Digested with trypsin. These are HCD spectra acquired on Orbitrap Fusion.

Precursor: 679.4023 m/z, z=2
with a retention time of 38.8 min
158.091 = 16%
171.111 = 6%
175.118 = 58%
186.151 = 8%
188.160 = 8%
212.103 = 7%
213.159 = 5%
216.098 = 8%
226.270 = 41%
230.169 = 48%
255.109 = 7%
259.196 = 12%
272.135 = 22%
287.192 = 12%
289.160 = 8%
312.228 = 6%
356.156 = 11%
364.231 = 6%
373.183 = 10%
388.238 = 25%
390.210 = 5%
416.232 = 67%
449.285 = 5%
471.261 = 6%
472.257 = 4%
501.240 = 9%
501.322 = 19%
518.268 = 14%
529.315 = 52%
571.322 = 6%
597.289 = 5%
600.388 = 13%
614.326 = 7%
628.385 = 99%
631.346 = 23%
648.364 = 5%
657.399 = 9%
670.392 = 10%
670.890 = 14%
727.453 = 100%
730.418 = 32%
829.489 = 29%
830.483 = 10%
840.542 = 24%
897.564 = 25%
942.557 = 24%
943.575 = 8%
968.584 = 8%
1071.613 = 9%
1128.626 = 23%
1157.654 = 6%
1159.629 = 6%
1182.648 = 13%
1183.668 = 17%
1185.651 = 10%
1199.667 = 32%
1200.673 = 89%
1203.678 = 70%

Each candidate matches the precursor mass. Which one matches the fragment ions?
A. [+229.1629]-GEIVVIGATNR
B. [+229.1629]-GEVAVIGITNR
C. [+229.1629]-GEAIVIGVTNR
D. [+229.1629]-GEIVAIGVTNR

Answer: A

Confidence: confident
Labelled peaks: 727.453 is b5 | 628.385 is b4 | 416.232 is b2 | 175.118 is y1 | 529.315 is b3 | 230.169 is intact tag | 730.418 is y7 | 829.489 is y8 | 388.238 is a2 | 897.564 is b7 | 840.542 is b6 | 942.557 is y9 | 631.346 is y6 | 272.135 is y2-NH3 | 501.322 is a3 | 1183.668 is b10 | 158.091 is y1-NH3 | 518.268 is y5 | 670.890 is prec-NH3^2 | 600.388 is a4 | 259.196 is a1 | 287.192 is b1 | 373.183 is y3-NH3 | 670.392 is prec-H2O^2 | 1071.613 is y10 | 501.240 is y5-NH3 | 289.160 is y2 | 968.584 is b8 | 216.098 is internal-TN | 614.326 is y6-NH3 | 171.111 is internal-IG | 312.228 is internal-IVV | 390.210 is y3 | 213.159 is internal-IV